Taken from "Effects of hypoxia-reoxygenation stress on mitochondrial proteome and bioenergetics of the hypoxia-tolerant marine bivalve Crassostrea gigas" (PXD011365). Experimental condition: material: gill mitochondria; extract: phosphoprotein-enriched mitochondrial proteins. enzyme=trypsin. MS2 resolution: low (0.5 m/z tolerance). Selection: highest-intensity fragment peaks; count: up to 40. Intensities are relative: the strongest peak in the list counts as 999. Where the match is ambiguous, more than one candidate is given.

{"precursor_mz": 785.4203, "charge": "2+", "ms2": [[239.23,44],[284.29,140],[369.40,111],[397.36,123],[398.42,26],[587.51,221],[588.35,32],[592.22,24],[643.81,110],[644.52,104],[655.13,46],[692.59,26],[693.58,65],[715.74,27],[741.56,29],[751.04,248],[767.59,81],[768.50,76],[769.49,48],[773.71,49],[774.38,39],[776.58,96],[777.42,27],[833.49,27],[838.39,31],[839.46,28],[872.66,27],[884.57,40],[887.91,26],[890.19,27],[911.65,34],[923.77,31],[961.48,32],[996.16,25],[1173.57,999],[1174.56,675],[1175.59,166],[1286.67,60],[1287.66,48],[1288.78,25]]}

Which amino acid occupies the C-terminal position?
K, that is, lysine.

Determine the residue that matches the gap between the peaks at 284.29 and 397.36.
Here the gap is 113.07, a match for leucine or isoleucine (L/I) with its residue mass of 113.08.

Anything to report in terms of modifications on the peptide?
Nope.

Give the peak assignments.
833.49 is y(6); 961.48 is y(7); 1173.57 is y(9); 587.51 is y(9)++; 1286.67 is y(10); 643.81 is y(10)++; 693.58 is y(11)++; 284.29 is b(3); 397.36 is b(4); 884.57 is b(8); 369.40 is a(4); 776.58 is precursor-H2O++; 398.42 is b(4) isotope; 1174.56 is y(9) isotope; 1287.66 is y(10) isotope

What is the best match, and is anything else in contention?
LAVIPDQFYYNVK
ID confidence: very high